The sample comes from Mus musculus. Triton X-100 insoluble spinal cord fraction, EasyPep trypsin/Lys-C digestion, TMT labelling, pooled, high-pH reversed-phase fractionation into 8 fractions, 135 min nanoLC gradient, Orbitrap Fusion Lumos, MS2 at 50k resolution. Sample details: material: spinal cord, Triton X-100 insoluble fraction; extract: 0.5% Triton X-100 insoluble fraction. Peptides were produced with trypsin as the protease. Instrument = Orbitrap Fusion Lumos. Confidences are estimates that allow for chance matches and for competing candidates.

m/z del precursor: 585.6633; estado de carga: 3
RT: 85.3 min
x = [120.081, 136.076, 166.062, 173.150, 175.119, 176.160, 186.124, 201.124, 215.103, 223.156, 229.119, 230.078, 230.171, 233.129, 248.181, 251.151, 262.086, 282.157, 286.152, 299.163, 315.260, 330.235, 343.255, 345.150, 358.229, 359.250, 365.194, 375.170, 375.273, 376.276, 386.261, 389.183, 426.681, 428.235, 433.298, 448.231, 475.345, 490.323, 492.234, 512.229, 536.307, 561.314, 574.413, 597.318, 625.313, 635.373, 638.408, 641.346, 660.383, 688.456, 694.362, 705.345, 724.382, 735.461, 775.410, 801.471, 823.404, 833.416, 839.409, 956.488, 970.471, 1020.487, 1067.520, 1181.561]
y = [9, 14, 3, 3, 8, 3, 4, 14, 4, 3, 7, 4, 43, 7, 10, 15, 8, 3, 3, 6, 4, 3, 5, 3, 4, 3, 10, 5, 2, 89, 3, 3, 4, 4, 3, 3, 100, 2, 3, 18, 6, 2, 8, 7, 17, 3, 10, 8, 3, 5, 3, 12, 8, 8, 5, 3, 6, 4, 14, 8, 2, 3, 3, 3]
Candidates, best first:
1. LHNM[+15.9949]IVDLDNVVK[+229.1629]	99%
Formula: C74[13C]4H132N19[15N]O23S
Calculated mass: 1753.9599 Da
Mass error: +4.6 ppm
Bond coverage: 10 of 12
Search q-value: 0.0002
Source protein: MICOS complex subunit Mic60 (Immt, Q8CAQ8)
Residues: 330-342
Measured neutral mass: 1753.968 Da
What each peak is: int DL-CO 201.12, int VD 215.10, a2 223.16, int DL 229.12, int DN 230.08, intact tag 230.17, b2 251.15, int NM[+15.9949] 262.09, y1-NH3 359.25, b3 365.19, int NM[+15.9949]I 375.17, y1 376.28, b4-CH4SO 448.23, y2 475.35, b4 512.23, b5-CH4SO 561.31, y3 574.41, a5 597.32, b5 625.31, b6-CH4SO 660.38, y4 688.46, b6 724.38, b7-CH4SO 775.41, b7 839.41, b9 1067.52, b10 1181.56